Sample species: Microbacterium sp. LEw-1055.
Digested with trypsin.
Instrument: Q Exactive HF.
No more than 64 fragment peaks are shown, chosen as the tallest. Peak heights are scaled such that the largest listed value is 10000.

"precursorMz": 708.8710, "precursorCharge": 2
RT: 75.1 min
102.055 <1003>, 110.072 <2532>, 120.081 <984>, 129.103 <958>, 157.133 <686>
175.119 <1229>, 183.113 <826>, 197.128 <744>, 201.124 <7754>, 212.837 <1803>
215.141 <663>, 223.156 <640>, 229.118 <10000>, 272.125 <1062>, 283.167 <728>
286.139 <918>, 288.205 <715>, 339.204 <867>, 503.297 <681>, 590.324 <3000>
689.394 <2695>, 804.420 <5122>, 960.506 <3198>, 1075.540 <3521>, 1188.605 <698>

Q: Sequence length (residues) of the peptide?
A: Length: 13 residues.

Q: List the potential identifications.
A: VELDGVDVSTLNR - secure

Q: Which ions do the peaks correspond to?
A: 102.055 [immonium E], 175.119 [y1], 201.124 [a2], 229.118 [b2], 272.125 [int(DGV)], 286.139 [int(LDG)], 503.297 [y4], 590.324 [y5], 689.394 [y6], 804.420 [y7], 960.506 [y9], 1075.540 [y10]

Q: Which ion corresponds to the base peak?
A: The ion observed at m/z 229.118 is b2. It represents the first 2 residues (VE), charge 1+.

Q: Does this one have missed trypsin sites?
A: Missed cleavages: none.